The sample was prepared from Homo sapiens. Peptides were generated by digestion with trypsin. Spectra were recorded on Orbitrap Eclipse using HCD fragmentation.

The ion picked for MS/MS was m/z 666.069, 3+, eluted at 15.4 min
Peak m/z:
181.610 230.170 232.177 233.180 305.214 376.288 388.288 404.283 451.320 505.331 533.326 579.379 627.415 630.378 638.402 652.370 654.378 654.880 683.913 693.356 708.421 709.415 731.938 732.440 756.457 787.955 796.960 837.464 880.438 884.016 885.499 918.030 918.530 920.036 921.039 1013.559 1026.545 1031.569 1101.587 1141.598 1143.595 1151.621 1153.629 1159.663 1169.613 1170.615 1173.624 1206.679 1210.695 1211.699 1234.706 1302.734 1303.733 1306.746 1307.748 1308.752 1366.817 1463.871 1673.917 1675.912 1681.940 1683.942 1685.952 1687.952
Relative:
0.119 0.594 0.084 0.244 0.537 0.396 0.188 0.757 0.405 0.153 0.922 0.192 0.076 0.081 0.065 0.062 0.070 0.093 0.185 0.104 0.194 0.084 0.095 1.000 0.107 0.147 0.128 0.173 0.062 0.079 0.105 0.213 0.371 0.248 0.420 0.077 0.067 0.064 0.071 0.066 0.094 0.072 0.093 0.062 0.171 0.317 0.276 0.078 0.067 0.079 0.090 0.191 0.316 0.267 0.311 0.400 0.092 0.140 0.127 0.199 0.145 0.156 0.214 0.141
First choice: (tmtpro)-VEPPK(tmtpro)EEQK(tmtpro)
Conf.: confident
Modifications: a TMTpro tag on the N-terminus, a TMTpro tag on K5 and a TMTpro tag on K9; Formula: C71[13C]21H153N15[15N]6O26; Bonds covered: 7 of 8; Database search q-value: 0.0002; Protein match: Heat shock 70 kDa protein 4 (HSPA4, P34932); Protein positions: 790-798; Neutral mass: 1995.185 Da; Residues whose order the peaks leave open: P4-K5
What each peak is: 451.320 is y1 | 579.379 is y2 | 708.421 is y3 | 837.464 is y4 | 1366.817 is y6 | 683.913 is y6^2 | 1463.871 is y7 | 732.440 is y7^2 | 796.960 is y8^2 | 404.283 is b1 | 533.326 is b2 | 630.378 is b3 | 709.415 is b7^2 | 787.955 is y8-18^2 | 376.288 is a1 | 505.331 is a2 | 627.415 is internal PPK(tmtpro) | 756.457 is internal EPPK(tmtpro) | 885.499 is internal PPK(tmtpro)EE | 1013.559 is internal PPK(tmtpro)EEQ | 305.214 is whole tag